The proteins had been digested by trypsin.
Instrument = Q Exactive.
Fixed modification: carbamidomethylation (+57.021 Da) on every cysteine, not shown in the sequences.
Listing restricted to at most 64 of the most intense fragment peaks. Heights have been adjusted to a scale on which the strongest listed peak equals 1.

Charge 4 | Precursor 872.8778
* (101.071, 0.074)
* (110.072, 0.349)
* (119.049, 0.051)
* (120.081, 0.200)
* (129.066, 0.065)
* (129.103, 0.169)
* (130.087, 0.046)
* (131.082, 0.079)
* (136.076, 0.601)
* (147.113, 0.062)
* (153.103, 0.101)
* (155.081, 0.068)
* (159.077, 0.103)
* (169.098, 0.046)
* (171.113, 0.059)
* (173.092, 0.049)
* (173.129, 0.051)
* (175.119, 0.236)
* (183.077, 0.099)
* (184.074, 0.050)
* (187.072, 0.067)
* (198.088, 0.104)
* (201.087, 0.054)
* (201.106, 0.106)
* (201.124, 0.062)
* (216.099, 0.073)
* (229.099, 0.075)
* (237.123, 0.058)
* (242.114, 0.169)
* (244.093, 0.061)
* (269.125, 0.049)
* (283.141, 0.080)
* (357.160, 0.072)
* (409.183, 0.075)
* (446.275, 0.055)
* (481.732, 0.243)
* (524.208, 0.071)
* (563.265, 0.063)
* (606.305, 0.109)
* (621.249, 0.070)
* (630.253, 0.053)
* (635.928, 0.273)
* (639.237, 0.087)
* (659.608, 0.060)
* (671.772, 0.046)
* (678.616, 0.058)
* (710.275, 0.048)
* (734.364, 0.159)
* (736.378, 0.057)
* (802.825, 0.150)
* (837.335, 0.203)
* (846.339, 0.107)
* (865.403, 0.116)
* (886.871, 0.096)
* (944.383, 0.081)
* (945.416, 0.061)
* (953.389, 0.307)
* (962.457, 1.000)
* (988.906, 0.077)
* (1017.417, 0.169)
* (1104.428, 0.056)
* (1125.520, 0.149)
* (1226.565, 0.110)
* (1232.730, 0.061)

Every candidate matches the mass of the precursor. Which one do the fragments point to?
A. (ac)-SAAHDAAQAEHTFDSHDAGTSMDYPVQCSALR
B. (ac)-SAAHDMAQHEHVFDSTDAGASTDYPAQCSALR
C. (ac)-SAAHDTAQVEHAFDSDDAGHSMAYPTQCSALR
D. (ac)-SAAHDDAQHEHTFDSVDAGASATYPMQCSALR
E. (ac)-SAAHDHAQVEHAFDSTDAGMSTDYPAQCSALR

Choose D, (ac)-SAAHDDAQHEHTFDSVDAGASATYPMQCSALR. Matched b and y ions by option: 7 for A, 8 for B, 7 for C, 26 for D and 7 for E.

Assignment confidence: firm, 99%
Fragment assignments: 962.457: y8; 136.076: immonium Y; 110.072: immonium H; 953.389: b17^2; 635.928: b17^3; 481.732: y8^2; 175.119: y1; 837.335: b15-H2O^2; 120.081: immonium F; 1017.417: b19^2; 734.364: y6; 802.825: b14^2; 1125.520: y9; 865.403: y7; 1226.565: y10; 606.305: y5; 846.339: b15^2; 201.106: internal-PM-CO; 198.088: internal-GAS-H2O; 159.077: internal-AS; 183.077: b2-H2O; 886.871: b16-H2O^2; 639.237: b6; 944.383: b17-H2O^2; 131.082: internal-AS-CO; 988.906: b18^2; 409.183: b4; 229.099: internal-PM; 101.071: immonium Q; 216.099: internal-GAS; 357.160: internal-PMQ; 524.208: b5; 621.249: b11^2; 187.072: internal-DA; 129.066: internal-AG; 563.265: y9^2; 244.093: internal-DAG; 659.608: b18^3; 678.616: b19^3; 1104.428: b10; 446.275: y4; 201.087: b2; 173.092: a2; 710.275: b7; 671.772: b12^2